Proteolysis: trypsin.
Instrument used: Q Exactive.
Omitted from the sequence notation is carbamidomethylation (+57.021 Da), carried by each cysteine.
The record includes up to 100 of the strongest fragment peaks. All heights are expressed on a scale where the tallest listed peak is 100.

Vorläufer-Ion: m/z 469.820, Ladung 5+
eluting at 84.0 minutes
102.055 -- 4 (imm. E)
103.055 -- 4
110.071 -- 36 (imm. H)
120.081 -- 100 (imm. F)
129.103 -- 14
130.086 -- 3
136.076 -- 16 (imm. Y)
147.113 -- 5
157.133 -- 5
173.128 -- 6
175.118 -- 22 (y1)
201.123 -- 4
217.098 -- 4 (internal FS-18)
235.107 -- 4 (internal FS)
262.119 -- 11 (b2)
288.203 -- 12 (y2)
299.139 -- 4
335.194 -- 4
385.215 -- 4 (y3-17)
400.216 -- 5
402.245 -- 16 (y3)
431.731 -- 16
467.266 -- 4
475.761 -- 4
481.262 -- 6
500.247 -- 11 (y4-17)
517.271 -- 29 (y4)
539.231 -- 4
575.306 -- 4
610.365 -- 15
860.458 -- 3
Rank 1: FNFSHGTHEYHQETLDNLR
ID confidence: 0.90
Lower-ranked matches: n/a
Mods: none; Calculated mass: 2344.0621 Da; Share of listed intensity explained: 71%; Bonds covered: 5 of 18; Precursor neutral mass: 2344.064 Da; Order not fixed by the main ion series: F1-N2, F3-L15